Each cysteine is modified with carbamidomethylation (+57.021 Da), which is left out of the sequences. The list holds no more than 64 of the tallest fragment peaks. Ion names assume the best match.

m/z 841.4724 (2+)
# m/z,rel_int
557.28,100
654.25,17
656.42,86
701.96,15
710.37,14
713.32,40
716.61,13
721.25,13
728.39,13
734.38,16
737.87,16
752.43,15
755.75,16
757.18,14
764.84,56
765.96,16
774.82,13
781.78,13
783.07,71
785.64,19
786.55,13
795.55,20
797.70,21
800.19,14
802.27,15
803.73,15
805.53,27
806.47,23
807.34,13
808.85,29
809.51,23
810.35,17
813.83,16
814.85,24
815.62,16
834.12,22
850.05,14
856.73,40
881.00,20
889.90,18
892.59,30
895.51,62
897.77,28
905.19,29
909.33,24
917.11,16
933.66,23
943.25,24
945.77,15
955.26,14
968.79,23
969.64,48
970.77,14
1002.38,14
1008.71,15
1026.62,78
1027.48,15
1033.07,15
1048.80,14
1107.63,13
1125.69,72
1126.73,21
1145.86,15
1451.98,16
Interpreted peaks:
mz,ion
557.28,y5
656.42,y6
785.64,y7
856.73,y8
969.64,y9
713.32,b7
897.77,b9
1026.62,b10
1125.69,b11
1451.98,b14
809.51,b8-NH3
1107.63,b11-H2O
970.77,y9 iso1
1027.48,b10 iso1
1126.73,b11 iso1
Candidates: {"EALAQTVLAEVPTQLV": "good, 90%"}
PTMs: none
Chemical formula: C75H128N18O25
Mass error: +0.3 ppm
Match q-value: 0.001
Cleavage: one end was not made by the enzyme
Residues the ladder does not order: E1-V7, P12-Q14, L15-V16

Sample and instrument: Source organism: Homo sapiens. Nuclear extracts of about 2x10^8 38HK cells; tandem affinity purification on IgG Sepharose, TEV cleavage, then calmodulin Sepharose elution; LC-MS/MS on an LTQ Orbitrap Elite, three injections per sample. Digestion: trypsin. Tandem mass spectra were obtained on LTQ Orbitrap Elite by means of CID fragmentation. Fragment m/z values are accurate only to about 0.5.